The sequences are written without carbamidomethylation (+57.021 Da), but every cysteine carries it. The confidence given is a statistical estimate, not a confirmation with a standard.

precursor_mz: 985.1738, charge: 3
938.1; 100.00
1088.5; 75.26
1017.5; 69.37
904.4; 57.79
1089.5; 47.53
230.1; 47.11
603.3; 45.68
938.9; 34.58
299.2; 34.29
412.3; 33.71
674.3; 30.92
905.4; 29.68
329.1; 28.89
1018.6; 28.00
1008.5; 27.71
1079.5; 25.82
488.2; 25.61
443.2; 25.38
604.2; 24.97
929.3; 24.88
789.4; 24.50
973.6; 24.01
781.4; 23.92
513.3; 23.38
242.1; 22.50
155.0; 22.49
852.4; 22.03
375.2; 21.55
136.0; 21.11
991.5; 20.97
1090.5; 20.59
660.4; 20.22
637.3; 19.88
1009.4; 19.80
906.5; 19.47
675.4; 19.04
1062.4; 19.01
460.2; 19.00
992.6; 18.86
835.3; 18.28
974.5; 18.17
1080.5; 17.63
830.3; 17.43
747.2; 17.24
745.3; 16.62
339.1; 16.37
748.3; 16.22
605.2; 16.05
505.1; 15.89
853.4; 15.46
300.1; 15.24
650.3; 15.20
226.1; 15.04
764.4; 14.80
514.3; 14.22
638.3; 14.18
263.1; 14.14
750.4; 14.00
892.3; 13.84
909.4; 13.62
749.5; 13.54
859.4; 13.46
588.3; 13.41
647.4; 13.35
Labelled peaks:
y1	155.0
y2	242.1
y3	299.2
y4	412.3
y5	513.3
y6	660.4
y7	789.4
y8	904.4
y9	1017.5
y10	1088.5
y18^2	938.1
y19^2	973.6
b2	230.1
b3	329.1
b4	443.2
b7	781.4
b8	852.4
b9	909.4
b10	1008.5
b11	1079.5
b6-H2O	650.3
b10-NH3	991.5
imm(Y)	136.0
b8 13C	853.4
y8 13C	905.4
b10 13C	1009.4
y9 13C	1018.6
b11 13C	1080.5
y10 13C	1089.5
Interpretation: DNVNPQLAGVAPGYGIDALAIDEFTLGSK[+8.0142]
Certainty: very strong
Molecular formula: C125[13C]6H205N31[15N]2O44
Monoisotopic mass: 2952.4960 Da
Precursor mass error: +1.2 ppm
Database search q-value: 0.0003
From protein: Tricalbin-3 (TCB3, Q03640)
Organism: Saccharomyces cerevisiae
Neutral mass: 2952.500 Da
Residues whose order the peaks leave open: D1-N2, P5-L7, P12-L19

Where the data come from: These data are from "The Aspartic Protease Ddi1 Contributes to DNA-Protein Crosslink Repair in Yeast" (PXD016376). Taxonomy: Saccharomyces cerevisiae. Experimental condition: material: chromatin fraction. Proteins were digested with trypsin. Fragmentation: HCD; instrument: Orbitrap Fusion. Fragment tolerance: 0.5 m/z.